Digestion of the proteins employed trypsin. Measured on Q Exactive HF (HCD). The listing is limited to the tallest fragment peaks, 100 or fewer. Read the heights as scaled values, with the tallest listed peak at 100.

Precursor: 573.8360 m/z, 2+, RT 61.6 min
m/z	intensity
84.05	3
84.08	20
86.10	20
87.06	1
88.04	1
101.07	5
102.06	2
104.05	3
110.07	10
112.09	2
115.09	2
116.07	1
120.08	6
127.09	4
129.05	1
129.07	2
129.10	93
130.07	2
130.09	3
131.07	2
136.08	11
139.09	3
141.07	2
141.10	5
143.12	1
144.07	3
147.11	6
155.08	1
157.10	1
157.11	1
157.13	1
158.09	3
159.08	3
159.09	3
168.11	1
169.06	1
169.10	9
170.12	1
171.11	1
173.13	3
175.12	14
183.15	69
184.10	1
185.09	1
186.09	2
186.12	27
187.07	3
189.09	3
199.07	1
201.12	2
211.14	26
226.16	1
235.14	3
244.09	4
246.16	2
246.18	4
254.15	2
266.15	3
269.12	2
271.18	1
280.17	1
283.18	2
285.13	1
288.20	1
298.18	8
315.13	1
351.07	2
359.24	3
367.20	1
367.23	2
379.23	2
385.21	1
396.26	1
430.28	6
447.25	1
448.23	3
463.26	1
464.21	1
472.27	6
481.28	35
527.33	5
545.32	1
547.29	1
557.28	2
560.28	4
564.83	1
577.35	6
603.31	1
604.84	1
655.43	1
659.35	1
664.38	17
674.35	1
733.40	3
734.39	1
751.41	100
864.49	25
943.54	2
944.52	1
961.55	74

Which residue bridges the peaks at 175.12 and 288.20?
Observed 113.08, residue mass 113.08, matched to leucine or isoleucine (L/I).

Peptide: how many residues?
The peptide has 11 residues.

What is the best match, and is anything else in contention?
GKPISSFAALR
Match probability: 0.99

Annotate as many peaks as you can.
y7	751.41
y9	961.55
internal PI-CO	183.15
y9 2+	481.28
b2	186.12
internal PI	211.14
y8	864.49
K-NH3 immonium	84.08
L/I immonium	86.10
y6	664.38
y1	175.12
b2-NH3	169.10
internal PIS	298.18
y4	430.28
y5	577.35
y9-H2O 2+	472.27
F immonium	120.08
b3-NH3	266.15
internal IS-CO	173.13
y3	359.24
y7-H2O	733.40
y1-NH3	158.09
internal IS	201.12
b3	283.18
b4-NH3	379.23
y9-H2O	943.54
R-NH3 immonium	112.09
y2-NH3	271.18
y2	288.20
internal PISS	385.21
y9-NH3	944.52
y7-NH3	734.39
b4	396.26
internal PISSFA	603.31
parent-H2O 2+	564.83
internal PIS-H2O	280.17
y1-H2O	157.11
internal KP	226.16
b2-H2O	168.11
y10 2+	545.32

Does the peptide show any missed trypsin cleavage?
Missed sites: 0.

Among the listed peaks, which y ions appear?
y1, y2, y3, y4, y5, y6, y7, y8, y9 and y10.

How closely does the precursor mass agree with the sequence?
With a calculated m/z of 573.8351, the error comes to +1.5 ppm.

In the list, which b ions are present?
b2, b3 and b4.